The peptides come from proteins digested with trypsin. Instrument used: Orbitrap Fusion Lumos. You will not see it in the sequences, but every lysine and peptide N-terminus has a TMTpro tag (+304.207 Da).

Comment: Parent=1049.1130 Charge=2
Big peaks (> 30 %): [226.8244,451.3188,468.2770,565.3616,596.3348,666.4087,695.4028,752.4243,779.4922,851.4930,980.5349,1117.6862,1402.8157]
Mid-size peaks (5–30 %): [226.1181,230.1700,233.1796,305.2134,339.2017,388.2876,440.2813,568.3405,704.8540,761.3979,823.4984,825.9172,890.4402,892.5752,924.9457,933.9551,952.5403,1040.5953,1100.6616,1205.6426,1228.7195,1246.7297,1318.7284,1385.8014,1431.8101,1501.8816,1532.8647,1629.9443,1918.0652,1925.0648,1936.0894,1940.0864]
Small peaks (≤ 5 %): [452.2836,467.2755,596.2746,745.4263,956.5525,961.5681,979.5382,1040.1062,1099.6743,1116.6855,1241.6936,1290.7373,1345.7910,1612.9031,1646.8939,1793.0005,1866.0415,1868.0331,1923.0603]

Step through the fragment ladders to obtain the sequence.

The precursor is at m/z 1049.1130, its charge is 2+, and its neutral mass is 2096.211 Da.

y fragments, read from the C-terminus, starting with one water and one proton (19.018):
y1 451.3188: +432.3010 = K(+304.21)
y2 565.3616: +114.0428 = N
y3 666.4087: +101.0471 = T
y4 779.4922: +113.0835 = L/I
y5 892.5752: +113.0830 = L/I
y7 1117.6862: +225.1110 = a mass that would fit P + Q
y8 1246.7297: +129.0435 = E
y9 1345.7910: +99.0613 = V
y10 1402.8157: +57.0247 = G
y11 1501.8816: +99.0659 = V
y12 1629.9443: +128.0627 = Q
Remaining mass between the last y ion and MH+: 467.27 = Y with the terminal +304.21

From the N-terminus, the b series, with one proton (1.007) as its origin:
b1 468.2770: +467.2697 = Y with the terminal +304.21
b2 596.3348: +128.0578 = Q
b3 695.4028: +99.0680 = V
b4 752.4243: +57.0215 = G
b5 851.4930: +99.0687 = V
b6 980.5349: +129.0419 = E
b8 1205.6426: +225.1077 = a mass that would fit P + Q
b9 1318.7284: +113.0858 = L/I
b10 1431.8101: +113.0817 = L/I
b11 1532.8647: +101.0546 = T
b12 1646.8939: +114.0292 = N
From the last b ion to the whole peptide (MH+ - H2O): 432.31 = K(+304.21)

From these steps alone: YQVGVE[225.1077 Da]LLTNK. Any L could be I.

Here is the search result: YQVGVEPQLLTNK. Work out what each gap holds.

PQ accounts for the 225.1077 gap (calc. 225.111).
Total: 2096.213 Da calculated, 2096.211 Da from the precursor.

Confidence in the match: secure
Marked peaks: 226.12 internal-PQ | 305.21 whole tag | 339.20 internal-PQL | 440.28 a(1) | 451.32 y(1) | 452.28 internal-PQLL | 468.28 b(1) | 565.36 y(2) | 568.34 a(2) | 596.33 b(2) | 666.41 y(3) | 695.40 b(3) | 752.42 b(4) | 779.49 y(4) | 823.50 a(5) | 851.49 b(5) | 892.58 y(5) | 952.54 a(6) | 980.53 b(6) | 1040.11 precursor-18^2 | 1040.60 precursor-17^2 | 1099.67 y(7)-18 | 1100.66 y(7)-17 | 1117.69 y(7) | 1205.64 b(8) | 1228.72 y(8)-18 | 1246.73 y(8) | 1290.74 a(9) | 1318.73 b(9) | 1345.79 y(9) | 1385.80 y(10)-17 | 1402.82 y(10) | 1431.81 b(10) | 1501.88 y(11) | 1532.86 b(11) | 1629.94 y(12) | 1646.89 b(12)